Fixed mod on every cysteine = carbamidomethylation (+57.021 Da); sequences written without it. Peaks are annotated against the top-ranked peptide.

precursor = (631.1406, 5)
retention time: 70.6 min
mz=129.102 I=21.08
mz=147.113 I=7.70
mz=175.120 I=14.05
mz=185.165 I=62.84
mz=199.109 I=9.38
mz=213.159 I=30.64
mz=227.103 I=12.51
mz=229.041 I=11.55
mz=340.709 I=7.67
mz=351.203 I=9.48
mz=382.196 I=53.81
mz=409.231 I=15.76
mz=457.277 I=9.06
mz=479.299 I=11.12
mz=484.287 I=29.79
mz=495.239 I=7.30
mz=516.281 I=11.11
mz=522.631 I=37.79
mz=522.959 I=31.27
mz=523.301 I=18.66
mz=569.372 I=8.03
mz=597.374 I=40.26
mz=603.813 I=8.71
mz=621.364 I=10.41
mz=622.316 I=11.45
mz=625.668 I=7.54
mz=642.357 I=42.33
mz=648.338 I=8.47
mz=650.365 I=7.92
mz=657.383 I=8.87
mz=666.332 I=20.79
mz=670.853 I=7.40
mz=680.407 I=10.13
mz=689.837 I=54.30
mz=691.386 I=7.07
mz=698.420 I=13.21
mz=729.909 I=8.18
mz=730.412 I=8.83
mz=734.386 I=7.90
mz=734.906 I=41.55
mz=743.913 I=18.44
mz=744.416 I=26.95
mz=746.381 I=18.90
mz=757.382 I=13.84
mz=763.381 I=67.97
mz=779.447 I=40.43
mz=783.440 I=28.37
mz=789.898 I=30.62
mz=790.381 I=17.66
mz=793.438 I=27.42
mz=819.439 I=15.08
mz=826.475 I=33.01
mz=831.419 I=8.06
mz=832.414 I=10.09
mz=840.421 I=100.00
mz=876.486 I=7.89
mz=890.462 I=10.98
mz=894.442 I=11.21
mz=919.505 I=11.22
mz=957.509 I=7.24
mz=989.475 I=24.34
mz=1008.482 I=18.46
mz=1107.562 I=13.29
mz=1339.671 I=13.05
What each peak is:
- 175.120: y1+
- 340.709: b6-H2O++
- 351.203: PGPV internal
- 382.196: y7++
- 409.231: y3+
- 484.287: b4+
- 495.239: y9++
- 569.372: a5+
- 597.374: b5+
- 666.332: y6+
- 680.407: b6-H2O+
- 698.420: b6+
- 734.386: y14++
- 763.381: y7+
- 819.439: y16++
- 826.475: b7+
- 919.505: y18++
- 957.509: b8+
- 989.475: y9+
- 1339.671: y13+
Assignment: RDVLITQMGTAQSIGLKPGPVPEPGAEPHR, high, 90%
Elemental formula: C137H227N41O42S
Theoretical neutral mass: 3150.6608 Da
Bond coverage: 14 of 29
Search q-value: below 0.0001
Source protein: Protein bassoon (BSN, Q9UPA5)
Position in protein: 1814-1843
Measured neutral mass: 3150.667 Da
Residues the ladder does not order: R1-L4, G9-Q12, S13-I14, G15-L16, P18-V21, P22-E23, G25-E27, P28-H29
Further peaks fit a co-eluting peptide: LVTSIGDVVNHDPVVGDR (3+, m/z 631.33): b2+ 213.159, y6+ 642.357, y7+ 757.382, y8+ 894.442, y9+ 1008.482

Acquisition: The biological source of the sample is Homo sapiens. Cleaved with trypsin. MS2 spectra: HCD, acquired on Orbitrap Eclipse.